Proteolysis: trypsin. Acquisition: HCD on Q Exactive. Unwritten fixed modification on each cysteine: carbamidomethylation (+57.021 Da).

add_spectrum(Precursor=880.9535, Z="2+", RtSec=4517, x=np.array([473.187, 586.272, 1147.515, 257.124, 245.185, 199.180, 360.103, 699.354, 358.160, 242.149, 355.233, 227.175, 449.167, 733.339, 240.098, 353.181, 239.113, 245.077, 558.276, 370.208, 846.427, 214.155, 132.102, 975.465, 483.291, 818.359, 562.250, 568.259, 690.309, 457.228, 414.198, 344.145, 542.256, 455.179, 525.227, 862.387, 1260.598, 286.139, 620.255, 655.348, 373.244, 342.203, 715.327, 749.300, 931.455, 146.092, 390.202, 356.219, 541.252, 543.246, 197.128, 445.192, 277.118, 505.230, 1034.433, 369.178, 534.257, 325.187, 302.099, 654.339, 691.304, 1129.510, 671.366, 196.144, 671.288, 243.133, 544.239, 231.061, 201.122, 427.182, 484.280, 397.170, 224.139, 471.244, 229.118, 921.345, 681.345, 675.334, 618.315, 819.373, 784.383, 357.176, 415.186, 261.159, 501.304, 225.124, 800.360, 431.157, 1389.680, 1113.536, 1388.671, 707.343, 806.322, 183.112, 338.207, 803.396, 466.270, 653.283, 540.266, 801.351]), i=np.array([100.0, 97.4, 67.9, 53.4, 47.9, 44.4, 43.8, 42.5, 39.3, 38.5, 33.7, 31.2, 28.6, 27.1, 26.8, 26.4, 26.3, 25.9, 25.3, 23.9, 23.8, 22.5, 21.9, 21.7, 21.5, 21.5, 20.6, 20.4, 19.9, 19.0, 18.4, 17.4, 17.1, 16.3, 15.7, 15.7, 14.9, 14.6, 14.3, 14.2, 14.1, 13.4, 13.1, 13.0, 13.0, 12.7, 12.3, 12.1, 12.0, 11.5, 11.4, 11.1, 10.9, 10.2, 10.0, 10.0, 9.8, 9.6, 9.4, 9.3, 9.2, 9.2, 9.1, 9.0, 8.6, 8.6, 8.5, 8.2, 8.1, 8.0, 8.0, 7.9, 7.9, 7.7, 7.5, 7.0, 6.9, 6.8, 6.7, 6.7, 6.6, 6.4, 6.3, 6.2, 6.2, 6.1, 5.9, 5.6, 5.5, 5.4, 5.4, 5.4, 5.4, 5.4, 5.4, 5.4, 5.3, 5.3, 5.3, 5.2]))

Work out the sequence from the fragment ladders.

The precursor's neutral mass is 1759.892 Da, given m/z 880.9535 and charge 2+.

In the y series, reading runs from the C-terminus and begins at water plus a proton (19.018):
y1 132.102: +113.084 = L/I
y2 245.185: +113.083 = L/I
y3 373.244: +128.059 = Q
y4 501.304: +128.060 = Q
Remainder from the last y ion to MH+: 1259.60 = residues not identified by this step

Reading the b ions from the N-terminus, with a proton (1.007) as the start:
b2 227.175: +226.168 = perhaps L/I + L/I
b3 342.203: +115.028 = D
b4 457.228: +115.025 = D
b5 586.272: +129.044 = E
b6 699.354: +113.082 = L/I
b7 846.427: +147.073 = F
b8 975.465: +129.038 = E
b10 1147.515: +172.050 = possibly D + G
b11 1260.598: +113.083 = L/I
b12 1388.671: +128.073 = Q
From the last b ion to the whole peptide (MH+, less water): 354.22 = residues not identified by this step

So far the sequence reads <gap 226.168>DDELFE<gap 172.050>LQQLL, with masses in place of the unread parts. L stands for leucine or isoleucine, which have the same mass.

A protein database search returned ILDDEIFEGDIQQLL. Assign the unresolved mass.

IL accounts for the 226.168 gap (calc. 226.168).
GD accounts for the 172.050 gap (calc. 172.048).
Its calculated mass is 1759.888 Da, and the precursor gives 1759.892.

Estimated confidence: near certain, 99%
Fragment ions:
y1	132.10
y2	245.19
y3	373.24
y4	501.30
b2	227.18
b3	342.20
b4	457.23
b5	586.27
b6	699.35
b7	846.43
b8	975.47
b10	1147.52
b11	1260.60
b12	1388.67
y3-H2O	355.23
y3-NH3	356.22
y4-H2O	483.29
y4-NH3	484.28
b5-H2O	568.26
b6-H2O	681.35
b10-H2O	1129.51
a2	199.18
a5	558.28
GDI internal	286.14
EGD internal	302.10
LDD internal	344.15
DIQ internal	357.18
DEI internal	358.16
DDE internal	360.10
IQQ internal	370.21
EIF internal	390.20
GDIQ internal	414.20
FEGD internal	449.17
LDDE internal	473.19
DEIF internal	505.23
b12 isotope	1389.68